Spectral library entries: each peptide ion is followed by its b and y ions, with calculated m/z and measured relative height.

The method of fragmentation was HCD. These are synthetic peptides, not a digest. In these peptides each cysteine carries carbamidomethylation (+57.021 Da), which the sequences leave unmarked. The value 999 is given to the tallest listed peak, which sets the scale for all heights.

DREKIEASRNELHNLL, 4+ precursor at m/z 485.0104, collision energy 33
(132.102 338) y1
(245.186 142) y2
(265.140 25) b4(2+)
(272.135 45) b2
(321.682 160) b5(2+)
(359.229 9) y3
(362.528 16) b9(3+)
(369.711 5) y6(2+)
(386.203 38) b6(2+)
(400.542 13) b10(3+)
(401.178 58) b3
(421.722 14) b7(2+)
(443.557 204) b11(3+)
(481.251 327) b12(3+)
(504.783 13) y8(2+)
(526.938 999) b13(3+)
(529.273 300) b4
(543.289 16) b9(2+)
(564.952 998) b14(3+)
(583.817 47) y10(2+)
(600.310 21) b10(2+)
(602.647 45) b15(3+)
(642.357 11) b5
(648.339 69) y11(2+)
(664.831 363) b11(2+)
(704.881 12) y12(2+)
(721.373 927) b12(2+)
(771.400 13) b6
(789.903 159) b13(2+)
(846.924 14) b14(2+)

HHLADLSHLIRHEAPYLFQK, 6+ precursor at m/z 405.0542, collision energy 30
(147.113 361) y1
(211.624 79) y3(2+)
(230.127 76) b4(2+)
(275.125 723) b2
(275.171 162) y2
(287.640 85) b5(2+)
(387.698 55) b7(2+)
(388.209 245) b3
(422.240 848) y3
(456.228 160) b8(2+)
(477.597 151) b12(3+)
(520.611 999) b13(3+)
(535.324 171) y4
(544.290 959) b14(3+)
(574.273 282) b5
(576.641 63) b15(3+)
(647.362 72) b11(2+)
(687.357 50) b6
(715.892 57) b12(2+)
(774.389 87) b7
(780.413 63) b13(2+)
(815.932 64) b14(2+)

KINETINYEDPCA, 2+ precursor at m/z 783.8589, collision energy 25
(242.186 11) b2
(250.086 127) y2
(347.138 999) y3
(356.229 13) b3
(407.227 3) b7(2+)
(462.165 186) y4
(485.272 34) b4
(553.280 6) b9(2+)
(586.320 32) b5
(591.208 27) y5
(610.793 21) b10(2+)
(659.320 25) b11(2+)
(699.404 137) b6
(739.335 23) b12(2+)
(754.271 35) y6
(813.446 74) b7
(868.314 44) y7
(976.510 72) b8
(981.398 7) y8
(1082.446 7) y9
(1105.552 122) b9
(1220.579 389) b10
(1317.632 10) b11

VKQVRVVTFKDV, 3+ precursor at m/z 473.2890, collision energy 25
(118.086 31) y1
(228.171 135) b2
(233.113 105) y2
(305.166 4) y5(2+)
(306.203 31) b5(2+)
(354.700 4) y6(2+)
(355.737 30) b6(2+)
(356.229 41) b3
(361.208 38) y3
(405.271 50) b7(2+)
(455.795 14) b8(2+)
(482.285 34) y8(2+)
(508.277 20) y4
(529.329 32) b9(2+)
(531.819 126) y9(2+)
(593.377 87) b10(2+)
(595.848 999) y10(2+)
(609.324 60) y5
(650.890 68) b11(2+)
(659.896 448) y11(2+)
(708.393 15) y6
(710.467 10) b6
(807.461 7) y7
(809.536 10) b7
(910.583 10) b8
(1057.652 25) b9

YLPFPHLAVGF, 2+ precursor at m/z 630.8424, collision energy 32
(166.086 388) y1
(223.108 413) y2
(277.155 410) b2
(322.176 191) y3
(322.182 191) y6(2+)
(492.769 601) y9(2+)
(740.409 948) y7
(755.388 87) b6
(887.477 188) y8
(984.530 999) y9

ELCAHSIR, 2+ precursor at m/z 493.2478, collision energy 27
(175.119 164) y1
(243.134 159) b2
(256.651 149) y4(2+)
(288.203 80) y2
(292.169 62) y5(2+)
(372.185 984) y6(2+)
(375.235 526) y3
(403.165 129) b3
(428.727 375) y7(2+)
(474.202 24) b4
(512.294 635) y4
(583.331 643) y5
(611.261 73) b5
(698.293 25) b6
(743.362 999) y6
(811.377 21) b7
(856.446 18) y7

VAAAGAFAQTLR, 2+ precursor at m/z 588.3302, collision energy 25
(171.113 638) b2
(175.119 76) y1
(242.150 759) b3
(288.203 54) y2
(313.187 293) b4
(368.211 36) y6(2+)
(370.208 157) b5
(389.251 115) y3
(403.730 12) y7(2+)
(432.240 48) y8(2+)
(441.246 190) b6
(467.759 104) y9(2+)
(503.277 285) y10(2+)
(517.309 190) y4
(538.796 89) y11(2+)
(588.346 599) y5
(659.351 32) b8
(735.415 686) y6
(787.410 15) b9
(806.452 262) y7
(863.473 999) y8
(888.457 7) b10
(934.510 410) y9
(1001.541 5) b11
(1005.548 386) y10
(1076.585 72) y11